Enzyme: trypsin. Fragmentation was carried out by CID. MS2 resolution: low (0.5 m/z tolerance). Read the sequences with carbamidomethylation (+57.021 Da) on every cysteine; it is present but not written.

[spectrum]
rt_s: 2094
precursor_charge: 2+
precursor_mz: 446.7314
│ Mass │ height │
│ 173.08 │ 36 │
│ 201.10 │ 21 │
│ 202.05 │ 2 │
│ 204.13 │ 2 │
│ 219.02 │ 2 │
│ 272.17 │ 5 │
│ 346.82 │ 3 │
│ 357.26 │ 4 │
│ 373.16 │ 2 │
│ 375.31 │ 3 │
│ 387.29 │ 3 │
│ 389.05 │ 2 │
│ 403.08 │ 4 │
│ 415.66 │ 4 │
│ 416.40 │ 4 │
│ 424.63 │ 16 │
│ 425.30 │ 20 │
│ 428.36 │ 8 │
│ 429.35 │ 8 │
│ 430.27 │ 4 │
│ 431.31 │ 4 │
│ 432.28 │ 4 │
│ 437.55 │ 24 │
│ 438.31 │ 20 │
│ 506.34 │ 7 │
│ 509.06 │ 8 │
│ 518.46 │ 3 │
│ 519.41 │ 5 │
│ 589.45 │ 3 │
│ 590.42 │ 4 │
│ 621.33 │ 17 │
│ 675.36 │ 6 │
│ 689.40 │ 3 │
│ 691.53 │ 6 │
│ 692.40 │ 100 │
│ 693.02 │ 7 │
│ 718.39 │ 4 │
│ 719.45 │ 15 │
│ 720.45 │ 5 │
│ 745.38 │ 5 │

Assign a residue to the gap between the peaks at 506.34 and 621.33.
That is a gap of 114.99, so it matches aspartate (D) (residue mass 115.03).

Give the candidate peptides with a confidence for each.
1. SLADMK[+43.0058]GK 90%

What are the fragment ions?
y2+	204.13
y3+	375.31
y4+	506.34
y5+	621.33
y6+	692.40
y6++	346.82
b2+	201.10
b3+	272.17
b4+	387.29
b6+	689.40
y3-H2O+	357.26
y6-NH3+	675.36
a2+	173.08
a7+	718.39
precursor-H2O++	437.55

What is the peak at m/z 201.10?
The identity of the m/z 201.10 peak is b2+: the first 2 residues (SL), charge 1+.